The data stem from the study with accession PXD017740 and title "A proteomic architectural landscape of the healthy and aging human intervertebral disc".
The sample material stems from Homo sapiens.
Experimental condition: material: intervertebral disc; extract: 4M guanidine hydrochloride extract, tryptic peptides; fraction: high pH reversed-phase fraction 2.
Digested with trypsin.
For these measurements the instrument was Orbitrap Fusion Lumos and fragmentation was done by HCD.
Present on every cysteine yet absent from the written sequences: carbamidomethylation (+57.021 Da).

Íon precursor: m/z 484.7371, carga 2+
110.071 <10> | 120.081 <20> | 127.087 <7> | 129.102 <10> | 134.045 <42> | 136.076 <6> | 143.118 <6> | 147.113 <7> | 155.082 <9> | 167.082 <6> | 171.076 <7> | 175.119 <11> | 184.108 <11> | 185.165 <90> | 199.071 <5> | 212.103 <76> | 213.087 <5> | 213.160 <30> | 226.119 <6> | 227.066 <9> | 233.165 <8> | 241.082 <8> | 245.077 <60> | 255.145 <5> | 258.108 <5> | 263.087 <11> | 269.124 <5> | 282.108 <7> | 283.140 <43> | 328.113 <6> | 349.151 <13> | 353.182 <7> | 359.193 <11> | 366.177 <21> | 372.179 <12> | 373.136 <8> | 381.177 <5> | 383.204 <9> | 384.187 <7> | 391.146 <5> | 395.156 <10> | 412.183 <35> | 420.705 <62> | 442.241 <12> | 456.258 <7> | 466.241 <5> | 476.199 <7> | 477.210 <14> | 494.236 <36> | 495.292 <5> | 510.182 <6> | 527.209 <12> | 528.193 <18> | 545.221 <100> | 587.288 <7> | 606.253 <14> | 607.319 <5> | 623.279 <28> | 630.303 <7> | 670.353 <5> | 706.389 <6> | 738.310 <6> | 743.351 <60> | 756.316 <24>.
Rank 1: LVPNPGQED (confidence 0.99)
Chemical formula: C41H65N11O16; Monoisotopic mass: 967.4611 Da; Bonds covered: 5 of 8; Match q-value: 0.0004; Taxon: Homo sapiens; Order not shown by the fragments: L1-V2, P3-N4, P5-G6
Annotated peaks: 134.045 y1; 185.165 a2; 213.160 b2; 245.077 y2-H2O; 263.087 y2; 269.124 internal-NPG; 283.140 internal-PGQ; 366.177 internal-PNPG; 373.136 y3-H2O; 391.146 y3; 412.183 internal-PGQE; 494.236 internal-PNPGQ; 527.209 y5-H2O; 528.193 y5-NH3; 545.221 y5; 623.279 internal-PNPGQE; 706.389 b7; 738.310 y7-H2O; 756.316 y7